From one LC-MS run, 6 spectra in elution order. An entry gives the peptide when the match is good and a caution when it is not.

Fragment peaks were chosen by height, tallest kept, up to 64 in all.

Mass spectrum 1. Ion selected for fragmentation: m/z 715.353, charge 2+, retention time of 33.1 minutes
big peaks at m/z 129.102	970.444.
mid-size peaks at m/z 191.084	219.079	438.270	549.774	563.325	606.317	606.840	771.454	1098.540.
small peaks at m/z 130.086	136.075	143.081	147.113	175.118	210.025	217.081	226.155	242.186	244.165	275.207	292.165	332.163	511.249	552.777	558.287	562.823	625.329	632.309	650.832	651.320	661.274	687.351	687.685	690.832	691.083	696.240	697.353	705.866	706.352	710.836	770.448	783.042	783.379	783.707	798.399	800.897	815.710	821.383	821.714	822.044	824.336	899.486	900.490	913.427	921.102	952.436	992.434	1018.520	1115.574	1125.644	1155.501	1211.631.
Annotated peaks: 129.102 is y1-H2O, 130.086 is y1-NH3, 136.075 is imm(Y), 147.113 is y1, 191.084 is a2, 217.081 is DT internal, 219.079 is b2, 242.186 is IK internal, 275.207 is y2, 292.165 is YK internal, 332.163 is b3, 438.270 is y3, 549.774 is y10++, 606.317 is y11++, 632.309 is b6, 697.353 is y6, 706.352 is precursor-H2O++, 798.399 is y7, 913.427 is y8, 952.436 is y9-H2O, 970.444 is y9, 992.434 is b10, 1098.540 is y10, 1155.501 is b11, 1211.631 is y11
Shortlist:
1. SMIKGDTSGDYKK [0.99]
PTMs: none | Protein match: Annexin A5 (ANXA5, P08758)

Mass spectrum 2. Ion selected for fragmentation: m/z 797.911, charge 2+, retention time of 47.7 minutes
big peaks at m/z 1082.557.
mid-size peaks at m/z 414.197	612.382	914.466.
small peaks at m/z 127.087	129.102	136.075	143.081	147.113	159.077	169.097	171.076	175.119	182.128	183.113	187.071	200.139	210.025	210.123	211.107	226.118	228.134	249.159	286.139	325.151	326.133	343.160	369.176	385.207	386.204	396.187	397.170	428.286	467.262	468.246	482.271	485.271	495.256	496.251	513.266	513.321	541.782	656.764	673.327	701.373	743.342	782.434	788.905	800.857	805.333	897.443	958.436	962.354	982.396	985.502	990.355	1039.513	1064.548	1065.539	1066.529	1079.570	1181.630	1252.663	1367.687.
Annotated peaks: 159.077 is DA-CO internal, 169.097 is PA internal, 175.119 is y1, 187.071 is DA internal, 200.139 is a2, 210.123 is b2-H2O, 211.107 is b2-NH3, 228.134 is b2, 286.139 is VDA internal, 325.151 is b3-H2O, 326.133 is b3-NH3, 343.160 is b3, 385.207 is VDAV internal, 386.204 is a4, 396.187 is b4-H2O, 397.170 is b4-NH3, 414.197 is b4, 485.271 is a5, 495.256 is b5-H2O, 513.266 is b5, 541.782 is y10++, 788.905 is precursor-H2O++, 897.443 is y8-NH3, 914.466 is y8, 985.502 is y9, 1064.548 is y10-H2O, 1065.539 is y10-NH3, 1082.557 is y10, 1181.630 is y11, 1252.663 is y12, 1367.687 is y13
Shortlist:
1. QVDAVPAN(deam)GQTPIQR [0.65]
2. QVDAVPANGQ(deam)TPIQR [0.30]
The fragments leave the site open.
Protein match: Fibronectin (FN1, P02751)

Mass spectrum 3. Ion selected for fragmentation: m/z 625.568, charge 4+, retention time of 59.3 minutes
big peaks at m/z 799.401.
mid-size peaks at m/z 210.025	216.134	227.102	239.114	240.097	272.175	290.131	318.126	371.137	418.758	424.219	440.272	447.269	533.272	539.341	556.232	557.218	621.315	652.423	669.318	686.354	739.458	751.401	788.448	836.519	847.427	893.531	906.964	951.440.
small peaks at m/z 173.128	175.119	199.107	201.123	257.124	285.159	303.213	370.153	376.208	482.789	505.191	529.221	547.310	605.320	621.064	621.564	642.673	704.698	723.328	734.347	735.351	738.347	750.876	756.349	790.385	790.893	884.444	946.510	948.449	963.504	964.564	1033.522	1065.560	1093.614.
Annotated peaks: 173.128 is IS-CO internal, 199.107 is PE-CO internal, 201.123 is IS internal, 216.134 is SK internal, 227.102 is PE internal, 239.114 is b2-H2O, 240.097 is b2-NH3, 257.124 is b2, 290.131 is MW-CO internal, 303.213 is y2, 318.126 is MW internal, 370.153 is b3-H2O, 371.137 is b3-NH3, 418.758 is y7++, 440.272 is y3, 447.269 is y8++, 482.789 is y9++, 505.191 is PEYD internal, 533.272 is y14+++, 539.341 is y4, 547.310 is y10++, 556.232 is b4-H2O, 557.218 is b4-NH3, 621.064 is precursor-H2O++++, 621.315 is precursor-NH3++++, 621.564 is precursor-NH3++++ iso1, 642.673 is y17+++, 652.423 is y5, 669.318 is b5-H2O, 686.354 is y12++, 704.698 is y18+++, 739.458 is y6, 750.876 is y13++, 756.349 is b6-H2O, 790.893 is y14-NH3++, 799.401 is y14++, 884.444 is b7-H2O, 893.531 is y8, 906.964 is y16++, 963.504 is y17++, 964.564 is y9, 1093.614 is y10
Shortlist:
1. QQMWISKPEYDEAGPSIVHRK [0.99]
PTMs: none | Protein match: Actin, gamma-enteric smooth muscle (ACTG2, P63267)

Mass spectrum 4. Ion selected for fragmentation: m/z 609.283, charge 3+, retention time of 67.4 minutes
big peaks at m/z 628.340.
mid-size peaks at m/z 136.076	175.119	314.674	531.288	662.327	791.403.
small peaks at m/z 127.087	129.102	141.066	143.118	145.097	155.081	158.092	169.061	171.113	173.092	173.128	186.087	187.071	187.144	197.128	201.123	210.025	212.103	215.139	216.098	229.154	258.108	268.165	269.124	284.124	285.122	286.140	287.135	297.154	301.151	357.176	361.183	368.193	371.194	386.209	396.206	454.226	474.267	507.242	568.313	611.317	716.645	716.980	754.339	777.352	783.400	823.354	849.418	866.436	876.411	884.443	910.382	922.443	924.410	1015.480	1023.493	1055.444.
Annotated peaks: 127.087 is PG-CO internal, 136.076 is imm(Y), 143.118 is GI-CO internal, 155.081 is PG internal, 158.092 is y1-NH3, 171.113 is GI internal, 175.119 is y1, 187.071 is AD internal, 216.098 is GGT internal, 268.165 is PGI internal, 314.674 is y6++, 357.176 is GIAD internal, 361.183 is y3, 396.206 is y7++, 454.226 is PGIAD internal, 474.267 is y4, 531.288 is y5, 611.317 is y6-NH3, 628.340 is y6, 791.403 is y7, 922.443 is y8, 1023.493 is y9
Shortlist:
1. (ac)-NNVMSGGTTMYPGIADR [0.90]
PTMs: acetylation on the N-terminus | Protein match: Actin, alpha skeletal muscle (ACTA1, P68133)

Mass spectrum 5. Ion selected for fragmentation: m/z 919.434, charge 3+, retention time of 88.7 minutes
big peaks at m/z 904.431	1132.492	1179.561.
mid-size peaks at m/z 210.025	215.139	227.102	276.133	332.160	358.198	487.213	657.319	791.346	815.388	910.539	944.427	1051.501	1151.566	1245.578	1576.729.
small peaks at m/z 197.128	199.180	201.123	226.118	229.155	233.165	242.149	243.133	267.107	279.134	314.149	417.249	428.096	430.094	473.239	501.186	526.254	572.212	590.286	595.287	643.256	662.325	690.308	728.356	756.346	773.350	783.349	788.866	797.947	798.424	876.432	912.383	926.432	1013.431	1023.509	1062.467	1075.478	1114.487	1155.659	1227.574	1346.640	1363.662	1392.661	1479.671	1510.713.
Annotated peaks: 197.128 is TL-H2O internal, 215.139 is TL internal, 226.118 is QP internal, 227.102 is PE internal, 242.149 is AGI internal, 267.107 is HE internal, 276.133 is FQ internal, 314.149 is PSF-H2O internal, 332.160 is PSF internal, 487.213 is y4, 526.254 is b8++, 590.286 is b9++, 657.319 is y6, 690.308 is b5, 728.356 is y7, 788.866 is y15++, 791.346 is b6, 815.388 is y8, 904.431 is b7, 926.432 is y17++, 944.427 is y9, 1023.509 is a8, 1051.501 is b8, 1075.478 is y10, 1114.487 is y11-H2O, 1132.492 is y11, 1151.566 is a9, 1179.561 is b9, 1227.574 is y12-H2O, 1245.578 is y12, 1479.671 is y14, 1510.713 is b12, 1576.729 is y15
Shortlist:
1. FRC(cam)PETLFQPSFIGMESAGIHETT with an M+1 precursor [0.90]
PTMs: carbamidomethylation on C3

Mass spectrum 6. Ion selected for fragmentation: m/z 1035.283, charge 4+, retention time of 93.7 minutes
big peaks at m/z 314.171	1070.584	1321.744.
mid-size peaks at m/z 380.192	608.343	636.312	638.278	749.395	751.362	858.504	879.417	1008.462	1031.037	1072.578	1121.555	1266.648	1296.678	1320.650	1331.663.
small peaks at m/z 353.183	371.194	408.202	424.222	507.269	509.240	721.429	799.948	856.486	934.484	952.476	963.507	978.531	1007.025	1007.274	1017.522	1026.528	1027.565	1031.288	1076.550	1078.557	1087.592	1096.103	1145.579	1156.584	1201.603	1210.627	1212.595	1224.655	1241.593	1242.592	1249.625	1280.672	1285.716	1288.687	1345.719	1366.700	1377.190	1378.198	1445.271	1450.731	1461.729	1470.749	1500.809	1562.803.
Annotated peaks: 314.171 is y6-NH3++, 353.183 is EIQ-H2O internal, 371.194 is EIQ internal, 380.192 is b3, 509.240 is b4, 638.278 is b5, 751.362 is b6, 799.948 is y15++, 858.504 is y8, 879.417 is b7, 963.507 is y26+++, 1008.462 is b8, 1027.565 is y19++, 1070.584 is y10, 1087.592 is y20-NH3++, 1096.103 is y20++, 1121.555 is b9, 1212.595 is b20++, 1224.655 is y22++, 1249.625 is b10, 1285.716 is y12, 1288.687 is y23++, 1320.650 is b11, 1377.190 is b23++, 1461.729 is b25-NH3++
Shortlist:
1. LHEEEIQELQAQIQEQHVQIDVDVSKPDLTAALRDV with an M+1 precursor [0.90]
PTMs: none | Protein match: Vimentin (VIM, P08670)

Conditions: Derived from Homo sapiens. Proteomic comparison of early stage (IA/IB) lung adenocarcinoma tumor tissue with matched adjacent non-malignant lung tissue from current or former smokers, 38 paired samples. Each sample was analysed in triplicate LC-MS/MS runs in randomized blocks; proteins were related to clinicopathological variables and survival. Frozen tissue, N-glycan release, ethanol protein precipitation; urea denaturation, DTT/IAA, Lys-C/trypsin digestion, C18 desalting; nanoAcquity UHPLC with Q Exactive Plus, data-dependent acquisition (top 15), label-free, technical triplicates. The sample: material: lung tissue; clinical group: adjacent non-malignant lung tissue; method: nanoLC-MS/MS, Q Exactive Plus, data-dependent, label-free. Fragmentation was done with HCD.